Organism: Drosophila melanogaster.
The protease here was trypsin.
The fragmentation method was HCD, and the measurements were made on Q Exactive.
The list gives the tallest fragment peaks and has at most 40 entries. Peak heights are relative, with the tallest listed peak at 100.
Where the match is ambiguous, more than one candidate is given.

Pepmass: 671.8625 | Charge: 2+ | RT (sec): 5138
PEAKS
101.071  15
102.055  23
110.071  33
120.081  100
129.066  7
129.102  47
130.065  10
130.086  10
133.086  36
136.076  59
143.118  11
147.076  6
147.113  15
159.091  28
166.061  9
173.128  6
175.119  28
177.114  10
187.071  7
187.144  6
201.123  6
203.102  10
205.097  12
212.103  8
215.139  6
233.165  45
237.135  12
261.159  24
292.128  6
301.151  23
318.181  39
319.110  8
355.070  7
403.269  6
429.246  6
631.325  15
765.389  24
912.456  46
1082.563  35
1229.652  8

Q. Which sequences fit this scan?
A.
  IFGIFGQYLER	0.99

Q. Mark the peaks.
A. 101.07 -> immonium Q; 102.06 -> immonium E; 120.08 -> immonium F; 136.08 -> immonium Y; 175.12 -> y1; 205.10 -> int FG; 233.17 -> a2; 261.16 -> b2; 292.13 -> int QY; 318.18 -> b3; 765.39 -> y6; 912.46 -> y7; 1082.56 -> y9

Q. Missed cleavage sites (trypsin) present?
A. There are none.

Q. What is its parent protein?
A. Exportin-2 (Cse1, Q9XZU1), residues 404 to 414.

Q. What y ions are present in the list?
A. y1, y6, y7 and y9.

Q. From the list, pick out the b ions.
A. b2 and b3.